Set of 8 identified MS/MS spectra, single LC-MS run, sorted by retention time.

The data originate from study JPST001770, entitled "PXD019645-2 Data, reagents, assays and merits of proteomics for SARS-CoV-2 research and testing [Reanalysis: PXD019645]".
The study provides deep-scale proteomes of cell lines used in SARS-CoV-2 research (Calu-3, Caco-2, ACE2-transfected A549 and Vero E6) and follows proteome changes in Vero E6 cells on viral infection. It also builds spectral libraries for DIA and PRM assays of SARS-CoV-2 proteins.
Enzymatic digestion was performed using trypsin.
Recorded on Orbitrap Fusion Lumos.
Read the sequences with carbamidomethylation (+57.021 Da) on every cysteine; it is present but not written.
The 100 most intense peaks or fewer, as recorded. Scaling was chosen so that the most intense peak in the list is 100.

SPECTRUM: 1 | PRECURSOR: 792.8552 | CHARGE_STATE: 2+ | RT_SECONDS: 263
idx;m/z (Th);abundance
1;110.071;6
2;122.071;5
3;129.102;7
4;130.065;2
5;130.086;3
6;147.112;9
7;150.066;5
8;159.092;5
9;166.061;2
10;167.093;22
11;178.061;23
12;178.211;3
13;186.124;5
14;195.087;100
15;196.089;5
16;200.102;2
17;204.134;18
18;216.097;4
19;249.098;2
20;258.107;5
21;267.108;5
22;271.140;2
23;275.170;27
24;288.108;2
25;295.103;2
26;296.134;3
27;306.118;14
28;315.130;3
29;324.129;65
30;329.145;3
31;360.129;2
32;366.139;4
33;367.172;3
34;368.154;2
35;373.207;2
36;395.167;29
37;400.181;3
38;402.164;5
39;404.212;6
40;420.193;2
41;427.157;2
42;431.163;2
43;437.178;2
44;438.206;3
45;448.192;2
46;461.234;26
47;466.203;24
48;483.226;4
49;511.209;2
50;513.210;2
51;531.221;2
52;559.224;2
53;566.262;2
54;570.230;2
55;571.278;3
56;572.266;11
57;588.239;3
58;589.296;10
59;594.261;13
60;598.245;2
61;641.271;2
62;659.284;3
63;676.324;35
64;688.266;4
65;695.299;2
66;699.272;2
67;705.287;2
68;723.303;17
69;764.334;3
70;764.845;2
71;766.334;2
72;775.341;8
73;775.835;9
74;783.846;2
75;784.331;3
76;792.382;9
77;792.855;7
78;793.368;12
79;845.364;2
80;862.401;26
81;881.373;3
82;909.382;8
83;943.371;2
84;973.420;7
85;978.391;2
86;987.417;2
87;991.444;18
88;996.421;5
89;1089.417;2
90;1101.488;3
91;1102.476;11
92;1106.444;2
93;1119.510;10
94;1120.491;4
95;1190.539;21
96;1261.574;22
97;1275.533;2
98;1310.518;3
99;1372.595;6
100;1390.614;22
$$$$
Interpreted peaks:
- 147.112: y1 +K
- 204.134: y2 +G
- 275.170: y3 +A
- 404.212: y4 +E
- 461.234: y5 +G
- 589.296: y6 +Q
- 676.324: y7 +S
- 862.401: y8 +W
- 991.444: y9 +E
- 1119.510: y10 +Q
- 1190.539: y11 +A
- 1261.574: y12 +A
- 1390.614: y13 +E
- 195.087: b2 +GH
- 324.129: b3 +E
- 395.167: b4 +A
- 466.203: b5 +A
- 594.261: b6 +Q
- 723.303: b7 +E
- 909.382: b8 +W
- 996.421: b9 +S
- 129.102: y1-18
- 130.086: y1-17
- 186.124: y2-18
- 571.278: y6-18
- 572.266: y6-17
- 1101.488: y10-18
- 1102.476: y10-17
- 1372.595: y13-18
- 306.118: b3-18
- 448.192: b5-18
- 705.287: b7-18
- 167.093: a2
- 296.134: a3
- 367.172: a4
- 438.206: a5
- 566.262: a6
- 783.846: precursor-18^2
- 792.855: precursor^2
- 200.102: int(AQ)
- 216.097: int(SQ)
- 249.098: int(HE-18)
- 258.107: int(QE)
- 267.108: int(HE)
- 271.140: int(AAQ)
- 315.130: int(QGE)
- 329.145: int(AQE)
- 400.181: int(EAAQ)
- 402.164: int(SQGE)
- 531.221: int(QEWS)
- 110.071: imm H
- 159.092: imm W
- 196.089: b2 13C
Possible sequences: {"GHEAAQEWSQGEAGK": "99%"}
Modifications: none
Monoisotopic mass: 1583.6964 Da
Neutral mass: 1583.696 Da

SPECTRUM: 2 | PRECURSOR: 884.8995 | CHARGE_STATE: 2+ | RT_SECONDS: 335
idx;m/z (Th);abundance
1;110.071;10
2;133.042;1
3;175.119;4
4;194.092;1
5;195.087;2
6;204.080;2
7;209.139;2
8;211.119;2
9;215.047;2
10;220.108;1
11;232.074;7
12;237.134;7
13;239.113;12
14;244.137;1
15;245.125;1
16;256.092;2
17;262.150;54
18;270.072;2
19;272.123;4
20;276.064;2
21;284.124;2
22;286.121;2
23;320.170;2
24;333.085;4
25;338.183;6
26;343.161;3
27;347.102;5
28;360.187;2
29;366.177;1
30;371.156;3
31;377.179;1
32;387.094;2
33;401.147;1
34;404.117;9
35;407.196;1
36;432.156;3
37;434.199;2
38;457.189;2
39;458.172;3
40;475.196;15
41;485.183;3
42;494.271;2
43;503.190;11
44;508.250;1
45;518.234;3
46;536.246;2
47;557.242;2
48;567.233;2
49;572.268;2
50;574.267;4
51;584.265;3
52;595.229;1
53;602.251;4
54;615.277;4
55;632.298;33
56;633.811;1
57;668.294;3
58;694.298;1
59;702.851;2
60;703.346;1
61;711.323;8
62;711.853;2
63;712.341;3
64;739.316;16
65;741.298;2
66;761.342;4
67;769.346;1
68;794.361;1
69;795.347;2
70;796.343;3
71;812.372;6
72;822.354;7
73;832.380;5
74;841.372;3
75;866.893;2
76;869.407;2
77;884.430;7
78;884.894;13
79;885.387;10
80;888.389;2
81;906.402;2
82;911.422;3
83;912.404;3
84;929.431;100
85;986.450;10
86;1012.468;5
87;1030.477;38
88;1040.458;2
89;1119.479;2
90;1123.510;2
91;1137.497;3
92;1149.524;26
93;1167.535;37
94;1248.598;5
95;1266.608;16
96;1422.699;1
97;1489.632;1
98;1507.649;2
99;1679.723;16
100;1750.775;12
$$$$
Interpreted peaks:
- 175.119: y1 +R
- 262.150: y2 +S
- 377.179: y3 +D
- 434.199: y4 +G
- 632.298: y6 +PT
- 761.342: y7 +E
- 832.380: y8 +A
- 929.431: y9 +P
- 1030.477: y10 +T
- 1167.535: y11 +H
- 584.265: y11^2
- 1266.608: y12 +V
- 633.811: y12^2
- 1422.699: y14 +GV
- 711.853: y14^2
- 232.074: b2 +AC
- 347.102: b3 +D
- 404.117: b4 +G
- 503.190: b5 +V
- 602.251: b6 +V
- 739.316: b7 +H
- 1137.497: b11
- 668.294: b13^2 +PT
- 1507.649: b15 +GD
- 244.137: y2-18
- 245.125: y2-17
- 615.277: y6-17
- 911.422: y9-18
- 912.404: y9-17
- 1012.468: y10-18
- 1149.524: y11-18
- 1248.598: y12-18
- 702.851: y14-18^2
- 1679.723: y16-18
- 485.183: b5-18
- 822.354: b8-18
- 1119.479: b11-18
- 1489.632: b15-18
- 204.080: a2
- 475.196: a5
- 574.267: a6
- 711.323: a7
- 884.894: precursor^2
- 209.139: int(VH-28)
- 211.119: int(HT-28)
- 237.134: int(VH)
- 239.113: int(HT)
- 272.123: int(DGV)
- 276.064: int(CD)
- 320.170: int(VHT-18)
- 333.085: int(CDG)
- 338.183: int(VHT)
- 371.156: int(PTGD)
- 432.156: int(CDGV)
- 110.071: imm H
- 133.042: imm C(cam)
Possible sequences: {"ACDGVVHTPAEPTGDSR": "99%"}
Modifications: only the fixed ones
Monoisotopic mass: 1767.7846 Da
Neutral mass: 1767.784 Da

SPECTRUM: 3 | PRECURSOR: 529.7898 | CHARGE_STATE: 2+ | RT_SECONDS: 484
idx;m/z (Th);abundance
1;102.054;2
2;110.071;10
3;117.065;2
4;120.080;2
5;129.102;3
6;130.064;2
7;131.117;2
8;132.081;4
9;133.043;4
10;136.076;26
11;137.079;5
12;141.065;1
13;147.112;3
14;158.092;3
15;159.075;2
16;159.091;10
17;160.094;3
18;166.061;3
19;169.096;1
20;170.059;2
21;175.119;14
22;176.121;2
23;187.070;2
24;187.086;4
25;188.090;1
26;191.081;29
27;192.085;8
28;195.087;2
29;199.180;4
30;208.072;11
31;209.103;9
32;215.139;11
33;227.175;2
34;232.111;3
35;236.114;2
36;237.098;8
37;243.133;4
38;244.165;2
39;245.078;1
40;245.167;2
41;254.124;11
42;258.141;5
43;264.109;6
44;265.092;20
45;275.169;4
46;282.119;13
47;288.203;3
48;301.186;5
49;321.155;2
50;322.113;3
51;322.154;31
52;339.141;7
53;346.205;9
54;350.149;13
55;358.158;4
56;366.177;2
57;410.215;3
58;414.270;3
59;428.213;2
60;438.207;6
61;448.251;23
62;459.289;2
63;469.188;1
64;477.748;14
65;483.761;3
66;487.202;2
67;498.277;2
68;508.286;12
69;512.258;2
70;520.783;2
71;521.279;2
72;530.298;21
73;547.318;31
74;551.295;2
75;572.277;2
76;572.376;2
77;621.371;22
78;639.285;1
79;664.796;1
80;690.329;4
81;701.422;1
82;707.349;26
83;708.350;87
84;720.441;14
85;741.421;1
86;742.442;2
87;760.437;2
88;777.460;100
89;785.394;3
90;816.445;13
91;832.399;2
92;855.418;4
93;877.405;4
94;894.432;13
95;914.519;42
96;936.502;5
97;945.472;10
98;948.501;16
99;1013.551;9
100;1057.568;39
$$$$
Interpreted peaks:
- 147.112: y1 +K
- 275.169: y2 +Q
- 346.205: y3 +A
- 459.289: y4 +I
- 572.376: y5 +L
- 701.422: y6 +E
- 816.445: y7 +D
- 945.472: y8 +E
- 243.133: b2 +LE
- 358.158: b3 +D
- 487.202: b4 +E
- 129.102: y1-18
- 258.141: y2-17
- 469.188: b4-18
- 215.139: a2
- 520.783: precursor-18^2
- 521.279: precursor-17^2
- 102.054: imm E
Possible sequences: {"LEDELIAQK": "90%"}
Modifications: none
Monoisotopic mass: 1057.5655 Da
Neutral mass: 1057.565 Da

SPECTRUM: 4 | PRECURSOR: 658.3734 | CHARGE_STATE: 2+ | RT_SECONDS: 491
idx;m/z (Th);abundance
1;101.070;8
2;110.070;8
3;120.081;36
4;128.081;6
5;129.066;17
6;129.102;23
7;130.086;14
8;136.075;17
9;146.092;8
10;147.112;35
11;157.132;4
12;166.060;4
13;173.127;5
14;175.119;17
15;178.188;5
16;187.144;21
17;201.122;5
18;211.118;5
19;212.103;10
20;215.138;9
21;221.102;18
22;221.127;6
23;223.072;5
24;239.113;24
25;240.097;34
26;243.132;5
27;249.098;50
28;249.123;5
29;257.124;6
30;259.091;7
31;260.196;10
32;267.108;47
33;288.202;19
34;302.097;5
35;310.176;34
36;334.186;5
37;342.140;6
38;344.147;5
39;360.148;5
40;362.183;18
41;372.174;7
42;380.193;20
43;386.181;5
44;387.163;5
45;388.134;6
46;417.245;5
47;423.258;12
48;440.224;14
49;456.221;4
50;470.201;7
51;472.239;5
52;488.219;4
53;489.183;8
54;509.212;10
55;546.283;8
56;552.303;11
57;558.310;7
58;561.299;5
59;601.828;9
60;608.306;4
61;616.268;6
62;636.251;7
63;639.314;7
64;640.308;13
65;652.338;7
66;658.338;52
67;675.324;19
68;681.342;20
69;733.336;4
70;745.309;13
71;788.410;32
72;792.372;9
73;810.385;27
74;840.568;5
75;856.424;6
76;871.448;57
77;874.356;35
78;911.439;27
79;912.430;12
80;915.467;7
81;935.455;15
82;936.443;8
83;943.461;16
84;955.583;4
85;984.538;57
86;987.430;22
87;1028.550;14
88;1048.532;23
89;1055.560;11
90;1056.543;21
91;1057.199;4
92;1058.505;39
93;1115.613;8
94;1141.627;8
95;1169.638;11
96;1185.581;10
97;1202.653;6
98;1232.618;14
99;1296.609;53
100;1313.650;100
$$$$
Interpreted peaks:
- 147.112: y1 +K
- 260.196: y2 +L
- 840.568: y7
- 955.583: y8 +D
- 1115.613: y9 +C
- 558.310: y9^2
- 1202.653: y10 +S
- 601.828: y10^2
- 201.122: b2 +LS
- 733.336: b6
- 943.461: b8 +PL
- 472.239: b8^2
- 1056.543: b9 +I
- 1169.638: b10 +L
- 129.102: y1-18
- 130.086: y1-17
- 173.127: a2
- 915.467: a8
- 1028.550: a9
- 1141.627: a10
Possible sequences: {"LSCDTRPLILK": "90%"}
Modifications: only the fixed ones
Monoisotopic mass: 1314.7330 Da
Neutral mass: 1314.732 Da

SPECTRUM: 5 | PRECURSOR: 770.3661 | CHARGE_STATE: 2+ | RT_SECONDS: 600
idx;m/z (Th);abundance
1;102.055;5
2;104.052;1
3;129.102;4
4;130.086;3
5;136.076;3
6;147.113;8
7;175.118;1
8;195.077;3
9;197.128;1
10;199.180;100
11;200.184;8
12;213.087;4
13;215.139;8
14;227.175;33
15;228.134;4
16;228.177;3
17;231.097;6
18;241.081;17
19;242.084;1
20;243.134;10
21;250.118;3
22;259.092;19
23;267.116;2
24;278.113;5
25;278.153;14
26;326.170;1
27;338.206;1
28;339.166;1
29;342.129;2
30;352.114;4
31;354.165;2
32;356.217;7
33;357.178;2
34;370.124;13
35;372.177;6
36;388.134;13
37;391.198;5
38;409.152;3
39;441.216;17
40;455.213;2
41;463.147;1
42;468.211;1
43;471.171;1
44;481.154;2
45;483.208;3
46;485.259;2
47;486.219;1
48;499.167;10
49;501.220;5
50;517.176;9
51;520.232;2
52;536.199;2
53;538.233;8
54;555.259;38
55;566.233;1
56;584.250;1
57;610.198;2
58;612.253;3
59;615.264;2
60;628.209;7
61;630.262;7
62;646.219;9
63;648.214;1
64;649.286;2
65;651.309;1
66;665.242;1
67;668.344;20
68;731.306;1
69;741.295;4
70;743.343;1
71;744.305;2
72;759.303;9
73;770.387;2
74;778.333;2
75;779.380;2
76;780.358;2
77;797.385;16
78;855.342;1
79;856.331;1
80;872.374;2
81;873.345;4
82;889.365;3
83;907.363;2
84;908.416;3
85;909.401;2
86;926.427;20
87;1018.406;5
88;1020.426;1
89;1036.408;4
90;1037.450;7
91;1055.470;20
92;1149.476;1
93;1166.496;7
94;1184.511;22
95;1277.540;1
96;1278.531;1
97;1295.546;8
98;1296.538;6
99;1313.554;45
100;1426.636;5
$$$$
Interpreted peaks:
- 147.113: y1 +K
- 278.153: y2 +M
- 441.216: y3 +Y
- 555.259: y4 +N
- 668.344: y5 +I
- 797.385: y6 +E
- 926.427: y7 +E
- 1055.470: y8 +E
- 1184.511: y9 +E
- 1313.554: y10 +E
- 1426.636: y11 +I
- 227.175: b2 +II
- 356.217: b3 +E
- 485.259: b4 +E
- 743.343: b6 +EE
- 129.102: y1-18
- 130.086: y1-17
- 538.233: y4-17
- 779.380: y6-18
- 780.358: y6-17
- 908.416: y7-18
- 909.401: y7-17
- 1037.450: y8-18
- 1166.496: y9-18
- 584.250: y9-17^2
- 1295.546: y10-18
- 338.206: b3-18
- 199.180: a2
- 215.139: int(IE-28)
- 228.134: int(IN)
- 231.097: int(EE-28)
- 241.081: int(EE-18)
- 243.134: int(IE)
- 250.118: int(NY-28)
- 259.092: int(EE)
- 278.113: int(NY)
- 339.166: int(EIN-18)
- 354.165: int(IEE-18)
- 357.178: int(EIN)
- 370.124: int(EEE-18)
- 372.177: int(IEE)
- 388.134: int(EEE)
- 391.198: int(INY)
- 409.152: int(NYM)
- 486.219: int(EEIN)
- 501.220: int(IEEE)
- 517.176: int(EEEE)
- 102.055: imm E
- 104.052: imm M
- 136.076: imm Y
- 200.184: a2 13C
- 228.177: b2 13C
- 242.084: int(EE-18) 13C
Possible sequences: {"IIEEEEEINYMK": "99%"}
Modifications: none
Monoisotopic mass: 1538.7174 Da
Neutral mass: 1538.718 Da

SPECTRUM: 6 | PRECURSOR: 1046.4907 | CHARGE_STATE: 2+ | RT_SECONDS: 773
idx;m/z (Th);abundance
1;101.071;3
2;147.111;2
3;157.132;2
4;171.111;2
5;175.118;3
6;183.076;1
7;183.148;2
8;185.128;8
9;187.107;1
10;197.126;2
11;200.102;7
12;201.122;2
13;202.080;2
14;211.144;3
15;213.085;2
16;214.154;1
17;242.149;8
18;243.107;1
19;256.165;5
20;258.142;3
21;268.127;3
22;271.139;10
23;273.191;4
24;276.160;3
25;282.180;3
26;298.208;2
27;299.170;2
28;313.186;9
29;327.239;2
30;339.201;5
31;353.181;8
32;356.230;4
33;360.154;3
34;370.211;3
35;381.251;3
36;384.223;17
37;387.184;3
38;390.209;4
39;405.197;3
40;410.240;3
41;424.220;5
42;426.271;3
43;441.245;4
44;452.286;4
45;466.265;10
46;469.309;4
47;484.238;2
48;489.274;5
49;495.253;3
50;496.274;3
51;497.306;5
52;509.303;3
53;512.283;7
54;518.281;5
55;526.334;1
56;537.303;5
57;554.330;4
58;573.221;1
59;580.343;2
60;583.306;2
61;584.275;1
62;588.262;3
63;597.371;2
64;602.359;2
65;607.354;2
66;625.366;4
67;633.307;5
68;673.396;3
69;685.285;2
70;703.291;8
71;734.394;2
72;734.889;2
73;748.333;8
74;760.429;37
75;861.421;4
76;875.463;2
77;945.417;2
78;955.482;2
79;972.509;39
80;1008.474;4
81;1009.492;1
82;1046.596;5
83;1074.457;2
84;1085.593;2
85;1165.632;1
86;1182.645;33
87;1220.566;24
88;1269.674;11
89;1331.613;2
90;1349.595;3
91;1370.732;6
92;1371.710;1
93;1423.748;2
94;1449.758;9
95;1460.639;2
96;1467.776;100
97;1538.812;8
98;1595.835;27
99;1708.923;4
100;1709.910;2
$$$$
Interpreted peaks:
- 147.111: y1 +K
- 276.160: y2 +E
- 405.197: y3 +E
- 518.281: y4 +I
- 633.307: y5 +D
- 748.333: y6 +D
- 861.421: y7 +I
- 1008.474: y8 +F
- 1220.566: y10 +PD
- 1349.595: y11 +E
- 201.122: b2 +LS
- 258.142: y2-18
- 387.184: y3-18
- 1331.613: y11-18
- 1460.639: y12-17
- 282.180: b3-18
- 484.238: b5-17
- 101.071: imm Q
Possible sequences: {"LSVSNNQEPDFIDDIEEK": "90%"}
Modifications: none
Monoisotopic mass: 2090.9644 Da
Neutral mass: 2090.967 Da

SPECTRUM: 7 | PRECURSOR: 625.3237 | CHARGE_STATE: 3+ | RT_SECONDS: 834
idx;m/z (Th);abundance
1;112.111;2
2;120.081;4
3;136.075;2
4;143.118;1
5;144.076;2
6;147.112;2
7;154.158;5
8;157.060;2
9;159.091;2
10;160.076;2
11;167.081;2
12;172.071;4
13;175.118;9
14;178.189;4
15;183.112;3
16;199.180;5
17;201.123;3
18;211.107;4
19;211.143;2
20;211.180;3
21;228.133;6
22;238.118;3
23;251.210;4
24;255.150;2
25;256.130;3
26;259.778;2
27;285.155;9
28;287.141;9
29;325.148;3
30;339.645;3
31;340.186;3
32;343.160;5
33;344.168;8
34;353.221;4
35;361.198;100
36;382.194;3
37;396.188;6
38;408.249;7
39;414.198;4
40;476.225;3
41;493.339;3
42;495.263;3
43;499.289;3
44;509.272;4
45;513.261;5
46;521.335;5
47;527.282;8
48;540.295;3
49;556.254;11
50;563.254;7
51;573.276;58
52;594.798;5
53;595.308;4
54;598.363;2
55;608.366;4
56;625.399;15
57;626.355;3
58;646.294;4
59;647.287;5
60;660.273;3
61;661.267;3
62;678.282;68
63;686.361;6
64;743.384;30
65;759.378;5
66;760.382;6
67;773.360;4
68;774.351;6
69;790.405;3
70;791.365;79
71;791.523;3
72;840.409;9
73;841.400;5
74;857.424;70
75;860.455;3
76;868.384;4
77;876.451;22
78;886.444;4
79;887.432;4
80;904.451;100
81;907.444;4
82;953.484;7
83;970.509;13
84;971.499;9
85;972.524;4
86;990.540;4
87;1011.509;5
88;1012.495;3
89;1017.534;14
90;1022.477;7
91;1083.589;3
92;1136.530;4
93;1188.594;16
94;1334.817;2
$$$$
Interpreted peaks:
- 175.118: y1 +R
- 361.198: y2 +W
- 476.225: y3 +D
- 573.276: y4 +P
- 287.141: y4^2
- 686.361: y5 +L
- 743.384: y6 +G
- 857.424: y7 +N
- 970.509: y8 +I
- 1083.589: y9 +L
- 563.254: b4
- 678.282: b5 +D
- 339.645: b5^2
- 791.365: b6 +I
- 396.188: b6^2
- 904.451: b7 +L
- 1017.534: b8 +I
- 509.272: b8^2
- 1188.594: b10 +NG
- 594.798: b10^2
- 344.168: y2-17
- 556.254: y4-17
- 953.484: y8-17
- 660.273: b5-18
- 773.360: b6-18
- 886.444: b7-18
- 887.432: b7-17
- 876.451: a7
- 144.076: int(NG-28)
- 172.071: int(NG)
- 211.143: int(LP)
- 228.133: int(IN)
- 285.155: int(ING)
- 136.075: imm Y
- 159.091: imm W
Possible sequences: {"QRYDDILINGLPDWR": "99%"}
Modifications: none
Monoisotopic mass: 1872.9482 Da
Neutral mass: 1872.949 Da

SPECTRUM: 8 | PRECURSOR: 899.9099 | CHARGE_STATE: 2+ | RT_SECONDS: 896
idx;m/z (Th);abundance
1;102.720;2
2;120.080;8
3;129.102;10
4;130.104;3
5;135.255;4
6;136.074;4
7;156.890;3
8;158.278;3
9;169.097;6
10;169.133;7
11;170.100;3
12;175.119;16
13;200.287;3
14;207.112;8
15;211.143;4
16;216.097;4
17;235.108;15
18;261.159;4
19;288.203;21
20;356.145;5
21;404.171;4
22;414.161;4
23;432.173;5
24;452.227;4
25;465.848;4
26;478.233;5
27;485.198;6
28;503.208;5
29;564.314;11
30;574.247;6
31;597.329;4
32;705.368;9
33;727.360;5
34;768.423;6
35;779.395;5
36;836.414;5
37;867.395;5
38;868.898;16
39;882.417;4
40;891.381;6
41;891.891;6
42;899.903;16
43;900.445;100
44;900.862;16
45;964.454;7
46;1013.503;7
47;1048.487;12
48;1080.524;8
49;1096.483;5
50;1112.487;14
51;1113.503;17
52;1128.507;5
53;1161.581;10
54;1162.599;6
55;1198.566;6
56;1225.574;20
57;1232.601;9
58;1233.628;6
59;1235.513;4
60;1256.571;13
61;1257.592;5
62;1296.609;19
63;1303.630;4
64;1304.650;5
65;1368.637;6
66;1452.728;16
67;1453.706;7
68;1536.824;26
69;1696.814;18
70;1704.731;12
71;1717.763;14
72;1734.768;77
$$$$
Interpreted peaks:
- 175.119: y1 +R
- 288.203: y2 +I
- 705.368: y6
- 836.414: y7 +M
- 1112.487: y9 +EM[Oxidation]
- 1225.574: y10 +L
- 1296.609: y11 +A
- 432.173: b5
- 503.208: b6 +A
- 574.247: b7 +A
- 1048.487: y9-64
- 1161.581: y10-64
- 414.161: b5-18
- 485.198: b6-18
- 216.097: int(SGA)
Possible sequences: {"DTSGAAALEM[Oxidation]MSQAMIR": "95%"}
Modifications: oxidation on M10
Monoisotopic mass: 1797.8059 Da
Neutral mass: 1797.805 Da